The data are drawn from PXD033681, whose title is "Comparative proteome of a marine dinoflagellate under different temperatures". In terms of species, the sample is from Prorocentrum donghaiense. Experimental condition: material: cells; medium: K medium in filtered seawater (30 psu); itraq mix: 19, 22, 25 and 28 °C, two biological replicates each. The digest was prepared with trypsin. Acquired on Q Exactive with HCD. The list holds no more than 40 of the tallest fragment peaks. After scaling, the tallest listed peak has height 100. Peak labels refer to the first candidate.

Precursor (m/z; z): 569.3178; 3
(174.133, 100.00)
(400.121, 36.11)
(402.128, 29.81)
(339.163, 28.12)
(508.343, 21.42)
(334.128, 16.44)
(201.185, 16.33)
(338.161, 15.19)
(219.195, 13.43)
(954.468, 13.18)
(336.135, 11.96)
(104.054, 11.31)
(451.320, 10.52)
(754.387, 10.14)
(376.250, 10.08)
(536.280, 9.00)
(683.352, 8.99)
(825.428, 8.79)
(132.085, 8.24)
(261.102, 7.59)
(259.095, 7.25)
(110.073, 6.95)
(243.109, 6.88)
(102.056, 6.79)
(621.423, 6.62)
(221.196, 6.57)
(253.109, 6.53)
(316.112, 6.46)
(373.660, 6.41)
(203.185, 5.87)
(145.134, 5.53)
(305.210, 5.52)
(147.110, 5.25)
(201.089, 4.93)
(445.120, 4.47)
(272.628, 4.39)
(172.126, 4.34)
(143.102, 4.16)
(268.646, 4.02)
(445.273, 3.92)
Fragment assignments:
y(1) +K(+304.21)	451.320
y(2) +G	508.343
y(3) +L	621.423
b(1) +(+304.21)-A	376.250
b(2) +C(+57.02)	536.280
b(3) +F	683.352
b(4) +A	754.387
b(5) +A	825.428
b(6) +E	954.468
imm E	102.056
imm M	104.054
Candidate: (+304.21)-AC(+57.02)FAAEMLGK(+304.21)
Assignment confidence: 90%
Mods: an iTRAQ 8-plex tag on the N-terminus, carbamidomethylation on C2 and an iTRAQ 8-plex tag on K10; Formula: C61[13C]14H124N18[15N]2O20S2; Calculated monoisotopic mass: 1704.9153 Da; Bond coverage: 9 of 9; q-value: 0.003; Neutral mass: 1704.932 Da